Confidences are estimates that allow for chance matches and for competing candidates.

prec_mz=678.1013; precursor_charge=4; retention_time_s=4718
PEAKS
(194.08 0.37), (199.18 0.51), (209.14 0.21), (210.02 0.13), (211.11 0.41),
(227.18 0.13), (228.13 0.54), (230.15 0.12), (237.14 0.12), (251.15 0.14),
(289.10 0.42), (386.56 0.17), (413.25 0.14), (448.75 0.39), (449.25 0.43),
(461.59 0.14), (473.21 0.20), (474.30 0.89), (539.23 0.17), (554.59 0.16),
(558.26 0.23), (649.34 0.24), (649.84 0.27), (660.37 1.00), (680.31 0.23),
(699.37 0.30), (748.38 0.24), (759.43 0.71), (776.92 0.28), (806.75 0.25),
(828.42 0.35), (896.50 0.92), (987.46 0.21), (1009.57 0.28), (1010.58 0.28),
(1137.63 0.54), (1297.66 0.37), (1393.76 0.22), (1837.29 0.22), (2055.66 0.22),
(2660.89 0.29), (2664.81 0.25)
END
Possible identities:
1. VQAERPDTM(ox)LGVVC(cam)GALHVADVSLR 90%
Calculated monoisotopic mass: 2708.3738 Da; Error: +0.8 ppm; Share of listed intensity explained: 62%; From protein: Acetyl-CoA carboxylase 1 (ACACA, Q13085); Order taken from the database: V1-Q2, A3-L10, G11-V13, G15-A16, A20-D21, V22-R25
Ions assigned: 209.14 = int. HV-CO, 211.11 = b2-NH3, 228.13 = b2, 237.14 = int. HV, 251.15 = int. LH, 289.10 = int. C(cam)GA, 448.75 = y8(2+), 449.25 = y8(2+) M+1, 474.30 = y4, 649.34 = y12(2+), 649.84 = y12(2+) M+1, 660.37 = y6, 759.43 = y7, 776.92 = y15(2+), 896.50 = y8, 1009.57 = y9, 1010.58 = y9 M+1, 1137.63 = y11, 1297.66 = y12

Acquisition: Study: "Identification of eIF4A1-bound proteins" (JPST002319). The sample derives from Homo sapiens. Experimental condition: strain: HEK293; material: cells; extract: streptavidin pulldown; silac mix: light naive cells vs heavy SBP-tagged eIF4A1-expressing cells. For digestion, trypsin was used. Run on Q Exactive.